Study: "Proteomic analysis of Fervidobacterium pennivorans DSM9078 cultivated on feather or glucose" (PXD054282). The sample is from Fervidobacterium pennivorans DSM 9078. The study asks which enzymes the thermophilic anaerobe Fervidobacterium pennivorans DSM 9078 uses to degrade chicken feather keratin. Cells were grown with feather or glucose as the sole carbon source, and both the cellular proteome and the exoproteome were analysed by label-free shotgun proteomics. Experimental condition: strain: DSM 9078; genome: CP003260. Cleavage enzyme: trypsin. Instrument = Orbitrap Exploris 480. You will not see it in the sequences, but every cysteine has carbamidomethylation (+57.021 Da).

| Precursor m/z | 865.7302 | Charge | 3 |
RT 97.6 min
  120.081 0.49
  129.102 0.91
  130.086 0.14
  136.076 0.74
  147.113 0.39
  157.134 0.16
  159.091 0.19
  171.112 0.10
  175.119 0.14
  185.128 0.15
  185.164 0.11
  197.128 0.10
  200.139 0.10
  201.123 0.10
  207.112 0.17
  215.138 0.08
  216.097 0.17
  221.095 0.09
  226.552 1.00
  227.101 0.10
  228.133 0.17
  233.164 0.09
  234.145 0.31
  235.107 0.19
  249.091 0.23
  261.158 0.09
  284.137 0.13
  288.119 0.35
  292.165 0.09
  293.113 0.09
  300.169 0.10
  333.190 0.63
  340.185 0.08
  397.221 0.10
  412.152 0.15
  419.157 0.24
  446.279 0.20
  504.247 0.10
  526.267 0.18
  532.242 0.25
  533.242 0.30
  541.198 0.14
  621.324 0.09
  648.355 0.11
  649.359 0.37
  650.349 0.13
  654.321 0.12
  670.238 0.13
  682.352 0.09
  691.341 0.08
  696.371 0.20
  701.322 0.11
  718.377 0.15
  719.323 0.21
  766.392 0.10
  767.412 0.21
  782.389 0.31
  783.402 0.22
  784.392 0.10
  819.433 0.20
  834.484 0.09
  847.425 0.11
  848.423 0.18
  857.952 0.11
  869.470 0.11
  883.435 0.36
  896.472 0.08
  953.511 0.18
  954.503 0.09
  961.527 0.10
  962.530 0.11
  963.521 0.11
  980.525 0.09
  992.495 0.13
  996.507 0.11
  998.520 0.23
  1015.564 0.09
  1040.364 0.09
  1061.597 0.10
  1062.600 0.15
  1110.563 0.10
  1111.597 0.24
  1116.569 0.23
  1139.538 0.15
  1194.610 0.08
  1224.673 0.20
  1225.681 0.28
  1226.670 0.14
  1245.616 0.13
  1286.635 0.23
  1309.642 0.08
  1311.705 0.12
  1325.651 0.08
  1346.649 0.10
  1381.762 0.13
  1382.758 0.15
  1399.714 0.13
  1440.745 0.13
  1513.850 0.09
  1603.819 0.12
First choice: M(ox)TYEEWDSVINTNLTGAFNM(ox)VK - very strong, 99%
Modifications: oxidation on M1 and oxidation on M20 | Elemental formula: C113H171N27O39S2 | Calculated monoisotopic mass: 2594.1669 Da | Mass error: +0.7 ppm | Matched intensity: 27% | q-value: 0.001 | Source protein: Ketoreductase domain-containing protein (Ferpe_0886, H9UBV5) | Residues: 95-116
Interpreted peaks: 120.081 = Imm-F | 129.102 = y_1-H2O | 130.086 = y_1-NH3 | 136.076 = Imm-Y | 147.113 = y_1 | 159.091 = Imm-W | 221.095 = a_2 | 249.091 = b_2 | 412.152 = b_3 | 541.198 = b_4 | 654.321 = y_5 | 670.238 = b_5 | 782.389 = y_7 | 819.433 = y_8-CH4SO | 883.435 = y_8 | 996.507 = y_9 | 1040.364 = b_8-H2O | 1110.563 = y_10 | 1325.651 = y_12